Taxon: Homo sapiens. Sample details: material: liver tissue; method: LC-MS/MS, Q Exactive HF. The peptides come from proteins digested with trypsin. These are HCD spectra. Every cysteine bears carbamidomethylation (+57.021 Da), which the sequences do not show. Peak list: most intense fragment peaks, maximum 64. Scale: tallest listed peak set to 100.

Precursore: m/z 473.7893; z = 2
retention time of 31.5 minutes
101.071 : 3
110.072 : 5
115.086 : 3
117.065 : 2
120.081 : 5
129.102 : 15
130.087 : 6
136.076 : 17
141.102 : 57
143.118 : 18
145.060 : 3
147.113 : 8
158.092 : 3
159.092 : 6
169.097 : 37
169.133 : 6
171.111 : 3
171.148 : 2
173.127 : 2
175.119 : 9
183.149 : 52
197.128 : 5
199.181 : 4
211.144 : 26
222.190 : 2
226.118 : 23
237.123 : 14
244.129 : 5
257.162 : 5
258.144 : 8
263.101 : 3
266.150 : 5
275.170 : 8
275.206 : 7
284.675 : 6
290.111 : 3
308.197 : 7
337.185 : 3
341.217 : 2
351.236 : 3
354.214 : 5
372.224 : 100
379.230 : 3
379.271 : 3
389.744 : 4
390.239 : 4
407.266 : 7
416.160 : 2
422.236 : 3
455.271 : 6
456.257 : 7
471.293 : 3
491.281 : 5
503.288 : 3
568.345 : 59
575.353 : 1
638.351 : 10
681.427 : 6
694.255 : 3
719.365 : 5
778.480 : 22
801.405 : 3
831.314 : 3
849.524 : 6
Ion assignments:
- y1 +K, 147.113
- y2 +Q, 275.170
- y3 +P, 372.224
- y4 +V, 471.293
- y5 +P, 568.345
- y5^2+, 284.675
- y6 +L, 681.427
- y6^2+, 341.217
- y7 +P, 778.480
- y7^2+, 389.744
- y8 +A, 849.524
- b2 +PA, 169.097
- b3 +P, 266.150
- b4 +L, 379.230
- b6 +PV, 575.353
- y1-H2O, 129.102
- y1-NH3, 130.087
- y2-H2O, 257.162
- y2-NH3, 258.144
- y3-H2O, 354.214
- a2, 141.102
- a4, 351.236
- int PV-CO, 169.133
- int PL-CO, 183.149
- int PV, 197.128
- int PL, 211.144
- int PQ, 226.118
- int PLP, 308.197
- int PLPV, 407.266
- int PVPQ, 422.236
- Imm-Q, 101.071
Candidate sequences:
#1 PAPLPVPQK [0.99]
Modifications: none
Monoisotopic mass: 945.5648 Da
Precursor mass error: -0.7 ppm
From protein: Acyl-coenzyme A synthetase ACSM5, mitochondrial (ACSM5, Q6NUN0)
Position in protein: 26-34
Neutral mass: 945.564 Da
Residues whose order the peaks leave open: none